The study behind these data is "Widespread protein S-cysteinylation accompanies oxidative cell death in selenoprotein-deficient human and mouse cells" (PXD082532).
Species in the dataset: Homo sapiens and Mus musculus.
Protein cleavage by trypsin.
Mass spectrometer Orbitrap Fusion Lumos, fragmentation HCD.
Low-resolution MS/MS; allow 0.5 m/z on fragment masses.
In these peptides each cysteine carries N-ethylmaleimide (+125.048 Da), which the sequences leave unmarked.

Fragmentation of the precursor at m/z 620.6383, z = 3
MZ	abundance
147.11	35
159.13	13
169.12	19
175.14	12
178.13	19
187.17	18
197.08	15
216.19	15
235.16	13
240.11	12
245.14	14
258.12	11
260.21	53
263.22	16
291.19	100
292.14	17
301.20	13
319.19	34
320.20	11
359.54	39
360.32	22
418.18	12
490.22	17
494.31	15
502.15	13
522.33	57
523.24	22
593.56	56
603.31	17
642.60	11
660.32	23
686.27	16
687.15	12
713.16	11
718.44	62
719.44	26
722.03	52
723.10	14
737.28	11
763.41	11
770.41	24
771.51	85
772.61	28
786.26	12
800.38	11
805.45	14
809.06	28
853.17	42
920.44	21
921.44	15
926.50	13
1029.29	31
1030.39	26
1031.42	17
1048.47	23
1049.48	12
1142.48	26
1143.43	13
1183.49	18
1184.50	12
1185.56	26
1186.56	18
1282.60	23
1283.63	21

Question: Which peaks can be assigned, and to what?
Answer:
147.11  y1 +K
260.21  y2 +I
490.22  y4 +DD
805.45  y7 +LSD
920.44  y8 +D
1048.47  y9 +Q
1185.56  y10 +H
593.56  y10^2
722.03  y13^2 +ASV
771.51  y14^2 +V
853.17  y15^2 +Y
319.19  b2 +[+42.0106]-IY
418.18  b3 +V
301.20  b2-H2O
291.19  a2
686.27  y12^2 or b12^2
921.44  y8+i
1049.48  y9+i
1186.56  y10+i

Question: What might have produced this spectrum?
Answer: {"[+42.0106]-IYVASVHQDLSDDDIK": "85%"}